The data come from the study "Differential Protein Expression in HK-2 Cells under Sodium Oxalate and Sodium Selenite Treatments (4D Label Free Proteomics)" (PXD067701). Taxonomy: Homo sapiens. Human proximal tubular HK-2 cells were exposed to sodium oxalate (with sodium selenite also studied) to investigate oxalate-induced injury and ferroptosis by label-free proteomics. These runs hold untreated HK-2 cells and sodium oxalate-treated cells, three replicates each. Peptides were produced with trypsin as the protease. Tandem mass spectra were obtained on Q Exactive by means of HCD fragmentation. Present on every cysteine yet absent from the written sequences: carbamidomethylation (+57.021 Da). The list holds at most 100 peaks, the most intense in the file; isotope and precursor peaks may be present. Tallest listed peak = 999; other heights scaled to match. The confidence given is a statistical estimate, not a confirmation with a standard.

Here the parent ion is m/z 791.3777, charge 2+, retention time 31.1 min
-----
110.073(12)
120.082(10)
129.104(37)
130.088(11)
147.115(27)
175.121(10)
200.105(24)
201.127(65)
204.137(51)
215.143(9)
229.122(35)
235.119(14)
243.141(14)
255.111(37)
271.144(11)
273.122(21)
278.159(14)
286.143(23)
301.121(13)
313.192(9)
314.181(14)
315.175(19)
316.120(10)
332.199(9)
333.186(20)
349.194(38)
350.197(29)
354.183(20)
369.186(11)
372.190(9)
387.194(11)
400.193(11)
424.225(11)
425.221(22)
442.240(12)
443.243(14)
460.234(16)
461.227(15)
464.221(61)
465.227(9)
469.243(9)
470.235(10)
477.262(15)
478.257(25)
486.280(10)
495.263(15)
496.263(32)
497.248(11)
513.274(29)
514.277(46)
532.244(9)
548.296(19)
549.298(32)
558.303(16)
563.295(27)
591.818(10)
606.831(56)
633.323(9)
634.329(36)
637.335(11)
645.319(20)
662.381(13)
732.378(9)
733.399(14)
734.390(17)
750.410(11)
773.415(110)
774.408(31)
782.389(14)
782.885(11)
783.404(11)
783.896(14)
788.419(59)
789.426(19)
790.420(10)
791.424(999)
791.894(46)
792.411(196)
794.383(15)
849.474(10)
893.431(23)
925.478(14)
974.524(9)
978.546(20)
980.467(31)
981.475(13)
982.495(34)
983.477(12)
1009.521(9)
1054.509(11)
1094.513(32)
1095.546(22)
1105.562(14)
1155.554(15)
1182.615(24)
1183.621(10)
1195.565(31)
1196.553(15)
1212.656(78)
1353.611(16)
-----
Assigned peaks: 147.115 y1; 204.137 y2; 333.186 y3; 464.221 y4; 563.295 y5; 634.329 y6; 733.399 y7; 893.431 y8; 980.467 y9; 1094.513 y10; 1195.565 y11; 1353.611 y13; 229.122 b2; 286.143 b3; 387.194 b4; 129.104 y1-H2O; 130.088 y1-NH3; 315.175 y3-H2O; 369.186 b4-H2O; 470.235 b5-H2O; 201.127 a2; 465.227 y4 isotope; 981.475 y9 isotope
Top hit: DLGTTNSCVAVMEGK (confidence 99%)
PTMs: only the fixed ones
Molecular formula: C63H108N18O25S2
Precursor mass error: +14.8 ppm
Matched intensity: 19%
Taxon: Homo sapiens
Neutral mass: 1580.741 Da